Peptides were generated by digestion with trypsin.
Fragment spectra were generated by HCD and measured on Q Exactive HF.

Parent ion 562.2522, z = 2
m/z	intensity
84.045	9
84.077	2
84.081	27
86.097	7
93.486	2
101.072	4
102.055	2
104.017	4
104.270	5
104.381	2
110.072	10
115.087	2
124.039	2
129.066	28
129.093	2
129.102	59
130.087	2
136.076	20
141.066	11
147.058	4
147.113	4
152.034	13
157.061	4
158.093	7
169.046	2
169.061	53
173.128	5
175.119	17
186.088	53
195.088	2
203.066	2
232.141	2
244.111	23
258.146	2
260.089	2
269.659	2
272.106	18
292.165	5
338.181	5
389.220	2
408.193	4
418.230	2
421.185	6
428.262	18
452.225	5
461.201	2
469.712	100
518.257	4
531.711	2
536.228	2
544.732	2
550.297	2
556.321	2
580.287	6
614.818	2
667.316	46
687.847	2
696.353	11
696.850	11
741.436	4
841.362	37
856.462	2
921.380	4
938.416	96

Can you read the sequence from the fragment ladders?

The precursor at m/z 562.2522, charge 2+, has a neutral mass of 1122.490 Da.

y-ion ladder, read starting at the C-terminus, from H2O plus a proton (19.018):
y1 175.119: +156.101 = R
y2 338.181: +163.062 = Y
y3 452.225: +114.044 = N
y4 580.287: +128.062 = Q
y5 667.316: +87.029 = S
y6 841.362: +174.046 = C(+71.04)
y7 938.416: +97.054 = P
Difference between MH+ and the last y ion: 185.08 = perhaps A + N, or G + Q (order unknown)

These steps get as far as <gap 185.08>PC[Propionamide]SQNYR, leaving the gaps open.

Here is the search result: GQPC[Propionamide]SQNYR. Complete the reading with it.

- GQ: calculated 185.080, observed 185.08
Its calculated mass is 1122.488 Da, and the precursor gives 1122.490.

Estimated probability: 99%
Assignments: 84.045 -> imm(Q-NH3), 101.072 -> imm(Q), 136.076 -> imm(Y), 158.093 -> a(2), 169.061 -> b(2)-NH3, 175.119 -> y(1), 186.088 -> b(2), 244.111 -> int. PC[Propionamide]-CO, 272.106 -> int. PC[Propionamide], 338.181 -> y(2), 421.185 -> y(6)^2, 452.225 -> y(3), 461.201 -> y(7)-NH3^2, 469.712 -> y(7)^2, 580.287 -> y(4), 667.316 -> y(5), 841.362 -> y(6), 938.416 -> y(7)